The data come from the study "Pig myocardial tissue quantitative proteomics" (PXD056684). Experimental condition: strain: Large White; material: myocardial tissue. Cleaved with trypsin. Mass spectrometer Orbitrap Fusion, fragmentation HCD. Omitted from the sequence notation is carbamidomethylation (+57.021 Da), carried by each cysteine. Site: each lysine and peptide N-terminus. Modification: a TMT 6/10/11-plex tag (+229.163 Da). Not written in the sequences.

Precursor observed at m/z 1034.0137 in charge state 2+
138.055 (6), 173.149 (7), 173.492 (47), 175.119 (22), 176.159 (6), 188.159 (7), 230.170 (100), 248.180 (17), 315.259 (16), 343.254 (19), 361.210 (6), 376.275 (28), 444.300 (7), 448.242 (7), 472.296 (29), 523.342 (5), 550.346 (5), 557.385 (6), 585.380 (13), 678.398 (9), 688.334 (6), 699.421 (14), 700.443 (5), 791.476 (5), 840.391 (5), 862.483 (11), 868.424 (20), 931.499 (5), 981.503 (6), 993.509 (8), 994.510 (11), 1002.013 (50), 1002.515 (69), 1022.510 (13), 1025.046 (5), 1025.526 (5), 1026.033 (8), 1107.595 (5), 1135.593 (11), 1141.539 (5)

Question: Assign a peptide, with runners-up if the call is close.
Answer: LELNYCIPM[+15.9949]GVQGGDR
Reliability: very strong, 99%

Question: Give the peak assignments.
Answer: 175.119 y1, 688.334 y7, 343.254 b1, 472.296 b2, 585.380 b3, 699.421 b4, 862.483 b5, 1022.510 b6, 1135.593 b7, 868.424 y9-CH4SO, 981.503 y10-CH4SO, 1141.539 y11-CH4SO, 315.259 a1, 444.300 a2, 557.385 a3, 1107.595 a7, 1002.013 prec-CH4SO++, 230.170 whole tag, 1002.515 prec-CH4SO++ isotope

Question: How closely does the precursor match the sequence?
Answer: By calculation the m/z is 1034.0137, which means an error of 0.0 ppm.

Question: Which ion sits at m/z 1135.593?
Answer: It is b7 at m/z 1135.593: the first 7 residues (LELNYCI), charge 1+.

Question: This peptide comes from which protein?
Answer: Sorting and assembly machinery component 50 homolog (SAMM50, A0A8D0RR00), residues 519 to 534 (not unique: other genes encoding it, 2).